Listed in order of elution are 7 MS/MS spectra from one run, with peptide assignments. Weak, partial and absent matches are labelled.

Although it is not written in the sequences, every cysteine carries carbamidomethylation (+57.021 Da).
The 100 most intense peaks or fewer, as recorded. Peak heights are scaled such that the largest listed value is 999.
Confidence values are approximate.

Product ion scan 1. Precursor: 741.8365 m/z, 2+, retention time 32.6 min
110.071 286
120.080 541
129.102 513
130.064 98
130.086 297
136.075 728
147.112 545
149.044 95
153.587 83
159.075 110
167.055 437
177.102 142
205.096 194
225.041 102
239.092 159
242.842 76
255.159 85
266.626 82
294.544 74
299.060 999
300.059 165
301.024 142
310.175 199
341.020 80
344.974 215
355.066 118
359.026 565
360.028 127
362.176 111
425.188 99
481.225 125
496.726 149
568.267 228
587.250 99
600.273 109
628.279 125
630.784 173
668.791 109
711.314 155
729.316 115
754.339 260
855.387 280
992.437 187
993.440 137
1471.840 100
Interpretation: no peptide assigned

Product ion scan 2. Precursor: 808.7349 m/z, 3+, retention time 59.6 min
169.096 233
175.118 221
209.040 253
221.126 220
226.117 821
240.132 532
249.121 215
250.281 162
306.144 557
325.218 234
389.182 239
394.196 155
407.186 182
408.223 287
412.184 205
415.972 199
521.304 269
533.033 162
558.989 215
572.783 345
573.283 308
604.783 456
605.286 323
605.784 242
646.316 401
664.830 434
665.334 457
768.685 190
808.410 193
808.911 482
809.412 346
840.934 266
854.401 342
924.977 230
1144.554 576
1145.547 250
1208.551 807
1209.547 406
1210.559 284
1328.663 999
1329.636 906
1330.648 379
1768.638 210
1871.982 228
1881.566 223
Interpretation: YGEPQPAPAAIPYTIHAPTSGER via the M+1 peak
Confidence: 90%
Interpreted peaks:
175.118  y1
646.316  y6
854.401  y8
1328.663  y12
664.830  y12^2+
840.934  y16^2+
924.977  y18^2+
240.132  internal APA
408.223  internal PAPAA
521.304  internal PAPAAI
665.334  y12^2+ isotope

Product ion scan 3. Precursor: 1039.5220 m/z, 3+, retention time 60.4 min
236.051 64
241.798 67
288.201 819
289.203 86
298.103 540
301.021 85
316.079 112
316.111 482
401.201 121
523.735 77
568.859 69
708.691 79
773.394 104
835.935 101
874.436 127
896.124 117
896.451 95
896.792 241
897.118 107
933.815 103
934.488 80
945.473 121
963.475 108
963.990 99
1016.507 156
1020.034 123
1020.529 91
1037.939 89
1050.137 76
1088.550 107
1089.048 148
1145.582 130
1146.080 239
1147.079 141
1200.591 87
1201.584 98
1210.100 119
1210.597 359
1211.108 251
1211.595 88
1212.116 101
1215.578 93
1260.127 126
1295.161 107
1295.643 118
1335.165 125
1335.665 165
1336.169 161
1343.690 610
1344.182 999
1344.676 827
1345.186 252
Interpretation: EADLPAVENHLSRPEIQQAAATGQGQDIR via the M+2 peak
Confidence: 90%
Interpreted peaks:
288.201  y2
773.394  y7
874.436  y8
945.473  y9
1016.507  y10
963.475  y18^2+
1020.034  y19^2+
1088.550  y20^2+
1145.582  y21^2+
1210.100  y22^2+
1295.161  y24^2+
1343.690  y25^2+
933.815  y26^3+
316.111  b3
1201.584  y22-NH3^2+
1335.165  y25-NH3^2+
298.103  b3-H2O
289.203  y2 isotope
1020.529  y19^2+ isotope
1089.048  y20^2+ isotope
1146.080  y21^2+ isotope
1210.597  y22^2+ isotope
1211.108  y22^2+ 2nd isotope
1335.665  y25-NH3^2+ isotope
1336.169  y25-NH3^2+ 2nd isotope
1344.182  y25^2+ isotope
1344.676  y25^2+ 2nd isotope
1345.186  y25^2+ 3rd isotope

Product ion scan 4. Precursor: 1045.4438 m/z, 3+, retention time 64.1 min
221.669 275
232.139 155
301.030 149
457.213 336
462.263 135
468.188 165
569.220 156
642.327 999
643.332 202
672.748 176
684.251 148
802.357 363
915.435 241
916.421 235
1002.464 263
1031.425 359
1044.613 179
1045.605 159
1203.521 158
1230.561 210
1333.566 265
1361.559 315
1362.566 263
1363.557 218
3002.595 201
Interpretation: RNADGSESVDQAM[Oxidation]PGEN[Deamidated]GNWSLCPQNAGR
Confidence: 50%
Next best: RNADGSESVDQAMPGENGNW[Oxidation]SLCPQNAGR via the M+1 peak, 15%; RNADGSESVDQAMP[Oxidation]GENGNWSLCPQNAGR via the M+1 peak, 10%; RNADGSESVDQAM[Oxidation]PGENGN[Deamidated]WSLCPQNAGR, 5%
Interpreted peaks, taking the likeliest candidate:
232.139  y2
642.327  y6
802.357  y7
915.435  y8
1002.464  y9
457.213  b4
916.421  b9
1031.425  b10
643.332  y6 isotope

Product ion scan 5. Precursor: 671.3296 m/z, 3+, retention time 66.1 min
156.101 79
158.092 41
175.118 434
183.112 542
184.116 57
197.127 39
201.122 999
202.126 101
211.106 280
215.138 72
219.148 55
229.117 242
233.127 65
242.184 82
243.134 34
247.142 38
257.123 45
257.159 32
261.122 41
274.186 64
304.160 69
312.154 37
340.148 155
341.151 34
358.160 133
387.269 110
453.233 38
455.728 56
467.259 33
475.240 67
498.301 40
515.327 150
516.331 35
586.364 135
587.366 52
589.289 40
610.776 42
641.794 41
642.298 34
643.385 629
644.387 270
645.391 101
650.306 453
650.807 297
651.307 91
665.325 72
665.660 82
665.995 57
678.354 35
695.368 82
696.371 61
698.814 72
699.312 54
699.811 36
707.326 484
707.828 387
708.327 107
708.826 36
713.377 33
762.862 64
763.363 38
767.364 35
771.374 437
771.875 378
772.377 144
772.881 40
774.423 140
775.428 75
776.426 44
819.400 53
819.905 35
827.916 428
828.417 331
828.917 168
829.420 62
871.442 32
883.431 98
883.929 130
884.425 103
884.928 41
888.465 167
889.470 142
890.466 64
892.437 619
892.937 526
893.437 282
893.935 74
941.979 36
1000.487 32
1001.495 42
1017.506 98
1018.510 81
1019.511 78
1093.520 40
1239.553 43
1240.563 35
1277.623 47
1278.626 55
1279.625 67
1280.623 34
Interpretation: EVELKNPYENMGAQLVR with a sodium ion in place of a proton (+21.982 Da); the site is not settled
Confidence: 90%
Interpreted peaks:
175.118  y1
274.186  y2
387.269  y3
515.327  y4
586.364  y5
643.385  y6
774.423  y7
888.465  y8
650.306  y11^2+
707.326  y12^2+
771.374  y13^2+
827.916  y14^2+
892.437  y15^2+
941.979  y16^2+
229.117  b2
358.160  b3
713.377  b6
158.092  y1-NH3
257.159  y2-NH3
498.301  y4-NH3
871.442  y8-NH3
641.794  y11-NH3^2+
698.814  y12-NH3^2+
762.862  y13-NH3^2+
819.400  y14-NH3^2+
883.431  y15-H2O^2+
883.929  y15-NH3^2+
211.106  b2-H2O
340.148  b3-H2O
453.233  b4-H2O
695.368  b6-H2O
610.776  b10-H2O^2+
201.122  a2
665.325  p-H2O^3+
215.138  internal EL-CO
233.127  internal PY-CO
242.184  internal LK
243.134  internal EL
257.123  internal GAQ
261.122  internal PY
202.126  a2 isotope
341.151  b3-H2O isotope
516.331  y4 isotope
587.366  y5 isotope
642.298  y11-NH3^2+ isotope
644.387  y6 isotope
645.391  y6 2nd isotope
650.807  y11^2+ isotope
651.307  y11^2+ 2nd isotope
665.660  p-H2O^3+ isotope
665.995  p-H2O^3+ 2nd isotope
696.371  b6-H2O isotope
699.312  y12-NH3^2+ isotope
699.811  y12-NH3^2+ 2nd isotope
707.828  y12^2+ isotope
708.327  y12^2+ 2nd isotope
708.826  y12^2+ 3rd isotope
763.363  y13-NH3^2+ isotope
771.875  y13^2+ isotope
772.377  y13^2+ 2nd isotope
772.881  y13^2+ 3rd isotope
775.428  y7 isotope
776.426  y7 2nd isotope
819.905  y14-NH3^2+ isotope
828.417  y14^2+ isotope
828.917  y14^2+ 2nd isotope
829.420  y14^2+ 3rd isotope
884.425  y15-NH3^2+ isotope
884.928  y15-NH3^2+ 2nd isotope
889.470  y8 isotope
890.466  y8 2nd isotope
892.937  y15^2+ isotope
893.437  y15^2+ 2nd isotope
893.935  y15^2+ 3rd isotope

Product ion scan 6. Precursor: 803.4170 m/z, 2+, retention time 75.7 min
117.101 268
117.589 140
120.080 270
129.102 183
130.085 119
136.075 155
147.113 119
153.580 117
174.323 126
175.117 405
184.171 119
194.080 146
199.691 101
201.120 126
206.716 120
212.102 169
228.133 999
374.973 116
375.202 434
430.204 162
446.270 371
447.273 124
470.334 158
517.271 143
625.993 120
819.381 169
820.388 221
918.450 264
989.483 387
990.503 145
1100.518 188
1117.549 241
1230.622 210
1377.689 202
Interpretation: VQFLQAVEEDGTLR via the M+1 peak
Confidence: 99%
Interpreted peaks:
175.117  y1
446.270  y4
819.381  y7
918.450  y8
989.483  y9
1117.549  y10
1230.622  y11
1377.689  y12
228.133  b2
375.202  b3
1100.518  y10-NH3
517.271  internal QFLQ
120.080  imm. F
447.273  y4 isotope
820.388  y7 isotope

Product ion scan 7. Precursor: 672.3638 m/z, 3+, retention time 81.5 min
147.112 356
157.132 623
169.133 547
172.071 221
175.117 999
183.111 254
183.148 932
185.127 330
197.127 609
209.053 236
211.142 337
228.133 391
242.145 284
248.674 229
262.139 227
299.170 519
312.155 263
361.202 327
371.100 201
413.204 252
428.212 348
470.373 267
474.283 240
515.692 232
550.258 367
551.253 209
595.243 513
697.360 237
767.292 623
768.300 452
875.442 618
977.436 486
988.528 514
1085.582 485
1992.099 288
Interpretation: INALESSLTPLSDQALVDK via the M+1 peak
Confidence: 90%
Interpreted peaks:
147.112  y1
262.139  y2
361.202  y3
474.283  y4
875.442  y8
988.528  y9
1085.582  y10
228.133  b2
299.170  b3
697.360  b7-H2O
413.204  internal PLSD
428.212  internal NALE

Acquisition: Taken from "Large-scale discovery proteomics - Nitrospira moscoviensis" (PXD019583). Sample species: Nitrospira moscoviensis. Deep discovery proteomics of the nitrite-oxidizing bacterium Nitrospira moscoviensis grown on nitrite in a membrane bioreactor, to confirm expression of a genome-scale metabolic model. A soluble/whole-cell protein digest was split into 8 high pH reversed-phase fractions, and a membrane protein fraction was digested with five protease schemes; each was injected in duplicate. Peptides were produced with trypsin as the protease. The mass spectrometer was Q Exactive.